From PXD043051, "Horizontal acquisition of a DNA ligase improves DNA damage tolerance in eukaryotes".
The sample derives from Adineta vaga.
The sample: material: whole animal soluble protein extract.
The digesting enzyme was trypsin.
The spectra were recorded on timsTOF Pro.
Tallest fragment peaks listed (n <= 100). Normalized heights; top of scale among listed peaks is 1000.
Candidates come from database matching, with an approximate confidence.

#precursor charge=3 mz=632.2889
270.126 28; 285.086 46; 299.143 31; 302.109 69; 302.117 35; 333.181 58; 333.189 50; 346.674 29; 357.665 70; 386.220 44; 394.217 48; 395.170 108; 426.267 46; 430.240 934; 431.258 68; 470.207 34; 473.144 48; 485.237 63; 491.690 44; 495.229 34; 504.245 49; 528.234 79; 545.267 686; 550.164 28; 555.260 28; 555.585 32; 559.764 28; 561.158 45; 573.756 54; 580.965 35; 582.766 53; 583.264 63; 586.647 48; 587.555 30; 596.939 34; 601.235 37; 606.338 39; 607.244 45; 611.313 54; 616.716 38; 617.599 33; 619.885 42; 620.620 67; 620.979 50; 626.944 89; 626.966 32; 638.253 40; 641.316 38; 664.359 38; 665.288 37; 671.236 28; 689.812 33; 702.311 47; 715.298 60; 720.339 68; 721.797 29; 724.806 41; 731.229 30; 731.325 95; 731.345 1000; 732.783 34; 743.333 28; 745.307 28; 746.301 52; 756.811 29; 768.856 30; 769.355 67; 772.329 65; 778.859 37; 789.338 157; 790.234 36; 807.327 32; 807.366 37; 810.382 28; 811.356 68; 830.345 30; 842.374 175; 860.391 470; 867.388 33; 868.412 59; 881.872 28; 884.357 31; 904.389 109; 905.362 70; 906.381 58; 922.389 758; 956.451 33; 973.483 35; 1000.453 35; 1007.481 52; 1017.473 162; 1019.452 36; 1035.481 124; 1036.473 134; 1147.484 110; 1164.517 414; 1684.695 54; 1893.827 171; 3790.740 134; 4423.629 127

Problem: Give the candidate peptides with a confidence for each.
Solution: QEHPDLSEVEWDPTGR [99%]

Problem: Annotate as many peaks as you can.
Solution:
* 333.19 = y3
* 430.24 = y4
* 545.27 = y5
* 731.35 = y6
* 860.39 = y7
* 395.17 = b3
* 607.24 = b5
* 720.34 = b6
* 807.37 = b7
* 1035.48 = b9
* 1164.52 = b10
* 582.77 = b10++
* 528.23 = y5-NH3
* 357.67 = y6-NH3++
* 842.37 = y7-H2O
* 810.38 = y14-H2O++
* 702.31 = b6-H2O
* 789.34 = b7-H2O
* 1017.47 = b9-H2O
* 1147.48 = b10-NH3
* 573.76 = b10-H2O++
* 724.81 = b12-NH3++
* 1007.48 = a9
* 302.12 = internal-WD
* 641.32 = internal-PDLSEV
* 583.26 = b10++ 13C

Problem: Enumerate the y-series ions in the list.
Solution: y3, y4, y5, y6 and y7.